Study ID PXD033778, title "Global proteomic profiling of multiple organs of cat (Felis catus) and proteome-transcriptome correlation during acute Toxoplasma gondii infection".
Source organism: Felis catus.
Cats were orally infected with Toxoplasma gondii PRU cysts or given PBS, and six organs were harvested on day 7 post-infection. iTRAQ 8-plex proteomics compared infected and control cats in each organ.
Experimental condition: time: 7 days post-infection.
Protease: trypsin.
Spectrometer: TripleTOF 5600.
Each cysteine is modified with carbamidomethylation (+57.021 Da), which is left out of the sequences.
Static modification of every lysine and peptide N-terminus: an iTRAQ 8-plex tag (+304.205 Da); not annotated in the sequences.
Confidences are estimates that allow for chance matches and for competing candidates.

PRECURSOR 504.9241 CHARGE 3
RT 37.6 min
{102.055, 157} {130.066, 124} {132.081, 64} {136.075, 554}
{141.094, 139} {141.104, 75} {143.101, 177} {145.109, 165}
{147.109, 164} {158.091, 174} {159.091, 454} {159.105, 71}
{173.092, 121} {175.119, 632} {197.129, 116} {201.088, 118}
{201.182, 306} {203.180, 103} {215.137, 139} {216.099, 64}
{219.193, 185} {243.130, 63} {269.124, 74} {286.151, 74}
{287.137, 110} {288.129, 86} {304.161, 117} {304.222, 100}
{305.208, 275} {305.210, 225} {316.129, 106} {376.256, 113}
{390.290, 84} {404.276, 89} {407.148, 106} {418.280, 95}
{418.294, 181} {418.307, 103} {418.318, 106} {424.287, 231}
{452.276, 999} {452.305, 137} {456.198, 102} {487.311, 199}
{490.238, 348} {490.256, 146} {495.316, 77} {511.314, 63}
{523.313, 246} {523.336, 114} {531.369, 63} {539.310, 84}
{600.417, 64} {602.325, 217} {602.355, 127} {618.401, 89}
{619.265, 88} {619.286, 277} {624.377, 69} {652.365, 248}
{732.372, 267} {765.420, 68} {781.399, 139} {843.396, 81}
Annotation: 452.276 = b1, 175.119 = y1, 159.091 = immonium W, 490.238 = y3, 619.286 = y4, 732.372 = y5, 652.365 = b3, 523.313 = b2, 424.287 = a1, 305.210 = whole tag, 158.091 = y1-NH3, 102.055 = immonium E, 781.399 = b4, 173.092 = int(AE-CO), 201.088 = int(AE), 304.161 = y2, 287.137 = y2-NH3, 316.129 = int(EW), 843.396 = y6-H2O, 495.316 = a2, 286.151 = y2-H2O, 624.377 = a3
Call: FAEELEWER (99%)
Modifications: only the fixed ones | Molecular formula: C62[13C]7H101N16[15N]O21 | Explained intensity: 49% | Cleavages seen: 8 of 8 | From protein: Piccolo presynaptic cytomatrix protein (PCLO, A0ABI7YPI8) | Organism: Felis catus | Residues the ladder does not order: none